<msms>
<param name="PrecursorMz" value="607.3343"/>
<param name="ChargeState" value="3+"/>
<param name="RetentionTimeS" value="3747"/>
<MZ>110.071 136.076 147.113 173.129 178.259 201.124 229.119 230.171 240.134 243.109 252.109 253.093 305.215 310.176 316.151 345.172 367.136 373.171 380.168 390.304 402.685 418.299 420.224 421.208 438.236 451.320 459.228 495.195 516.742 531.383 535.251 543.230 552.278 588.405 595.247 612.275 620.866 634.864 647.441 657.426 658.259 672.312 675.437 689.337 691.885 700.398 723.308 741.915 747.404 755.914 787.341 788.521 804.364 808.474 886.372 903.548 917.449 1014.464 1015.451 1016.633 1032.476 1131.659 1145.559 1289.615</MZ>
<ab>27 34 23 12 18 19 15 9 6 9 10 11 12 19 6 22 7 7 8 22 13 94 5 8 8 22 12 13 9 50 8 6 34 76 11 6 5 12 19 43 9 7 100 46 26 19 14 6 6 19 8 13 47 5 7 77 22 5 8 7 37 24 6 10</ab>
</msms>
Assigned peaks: none
Plausible peptides: not identified

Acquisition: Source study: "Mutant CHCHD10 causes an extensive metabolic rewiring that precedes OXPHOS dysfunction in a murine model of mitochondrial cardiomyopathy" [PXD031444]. The biological source of the sample is Mus musculus. Sample conditions: material: heart. Proteolysis was carried out with trypsin. Data were collected with HCD fragmentation on Orbitrap Fusion Lumos.